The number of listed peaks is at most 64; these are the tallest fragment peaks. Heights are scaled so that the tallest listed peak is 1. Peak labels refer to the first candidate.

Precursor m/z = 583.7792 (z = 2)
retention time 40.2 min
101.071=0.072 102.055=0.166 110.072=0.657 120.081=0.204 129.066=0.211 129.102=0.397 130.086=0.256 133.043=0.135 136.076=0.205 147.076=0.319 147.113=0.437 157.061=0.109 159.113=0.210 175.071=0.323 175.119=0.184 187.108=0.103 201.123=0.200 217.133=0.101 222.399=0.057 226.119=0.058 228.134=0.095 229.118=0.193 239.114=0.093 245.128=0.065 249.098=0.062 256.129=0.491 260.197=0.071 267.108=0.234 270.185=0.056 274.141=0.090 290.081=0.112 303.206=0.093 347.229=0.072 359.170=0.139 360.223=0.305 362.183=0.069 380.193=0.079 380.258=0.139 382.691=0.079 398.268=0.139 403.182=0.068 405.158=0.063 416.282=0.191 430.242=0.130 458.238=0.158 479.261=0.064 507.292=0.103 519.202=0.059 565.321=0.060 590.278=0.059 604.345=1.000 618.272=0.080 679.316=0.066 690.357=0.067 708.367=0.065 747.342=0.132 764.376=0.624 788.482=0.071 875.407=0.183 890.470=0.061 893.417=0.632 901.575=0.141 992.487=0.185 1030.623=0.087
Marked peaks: 604.345 -> y6; 893.417 -> y8; 764.376 -> y7; 256.129 -> b3-H2O; 147.113 -> y1; 129.102 -> y1-H2O; 175.071 -> b2; 147.076 -> a2; 360.223 -> y4; 130.086 -> y1-NH3; 159.113 -> int. SV-CO; 120.081 -> immonium F; 201.123 -> int. VE-CO; 229.118 -> int. VE; 992.487 -> y9; 875.407 -> y8-H2O; 102.055 -> immonium E; 458.238 -> int. PFGGV; 359.170 -> int. PFGG; 133.043 -> immonium C(cam); 747.342 -> y7-NH3; 290.081 -> int. EC[Carbamidomethyl]; 157.061 -> b2-H2O; 187.108 -> int. SV; 507.292 -> y5; 217.133 -> int. PF-CO; 303.206 -> y3; 274.141 -> b3; 382.691 -> y7 2+; 403.182 -> b4; 245.128 -> int. PF; 405.158 -> int. C[Carbamidomethyl]PF
Proposed sequence: SSVEC[Carbamidomethyl]PFGGVK
Match confidence: 99%
Modifications: carbamidomethylation on C5; Source protein: Succinate-semialdehyde dehydrogenase, mitochondrial (ALDH5A1, P51649); Protein positions: 498-508; Organism: Homo sapiens; Measured neutral mass: 1165.544 Da

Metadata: The sample material stems from Homo sapiens. Dissociation method: HCD.